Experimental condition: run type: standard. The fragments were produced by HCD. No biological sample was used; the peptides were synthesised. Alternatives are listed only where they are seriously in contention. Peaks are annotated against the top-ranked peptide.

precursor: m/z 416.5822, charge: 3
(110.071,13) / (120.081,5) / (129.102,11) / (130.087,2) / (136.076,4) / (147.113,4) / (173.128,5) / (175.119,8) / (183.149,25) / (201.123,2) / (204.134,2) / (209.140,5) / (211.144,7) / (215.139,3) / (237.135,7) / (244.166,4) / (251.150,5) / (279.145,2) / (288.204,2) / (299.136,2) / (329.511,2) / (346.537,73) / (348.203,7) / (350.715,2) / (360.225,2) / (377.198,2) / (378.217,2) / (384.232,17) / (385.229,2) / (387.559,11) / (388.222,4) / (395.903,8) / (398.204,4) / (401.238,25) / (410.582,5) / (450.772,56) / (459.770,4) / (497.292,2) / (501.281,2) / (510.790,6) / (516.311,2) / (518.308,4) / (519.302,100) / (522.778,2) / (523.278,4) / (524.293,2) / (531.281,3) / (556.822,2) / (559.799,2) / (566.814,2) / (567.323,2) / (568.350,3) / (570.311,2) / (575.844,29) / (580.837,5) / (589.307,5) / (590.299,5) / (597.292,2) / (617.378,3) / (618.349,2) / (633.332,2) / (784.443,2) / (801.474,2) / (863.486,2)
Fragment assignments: 175.119 y1 +R | 350.715 y6²⁺ | 801.474 y7 +T | 401.238 y7²⁺ | 450.772 y8²⁺ +V | 519.302 y9²⁺ +H | 346.537 y9³⁺ | 575.844 y10²⁺ +L | 384.232 y10³⁺ | 211.144 b2 +PL | 348.203 b3 +H | 385.229 y3-NH3 | 570.311 y5-NH3 | 784.443 y7-NH3 | 510.790 y9-NH3²⁺ | 183.149 a2 | 410.582 p-H2O³⁺ | 173.128 internal VT-CO | 201.123 internal VT | 209.140 internal HV-CO | 215.139 internal TL | 237.135 internal HV | 251.150 internal LH | 110.071 H immonium
Peptide candidates:
#1 PLHVTLGQARR 0.99
Mods: none | Monoisotopic mass: 1246.7258 Da | Matched intensity: 75% | Residues whose order the peaks leave open: L6-R10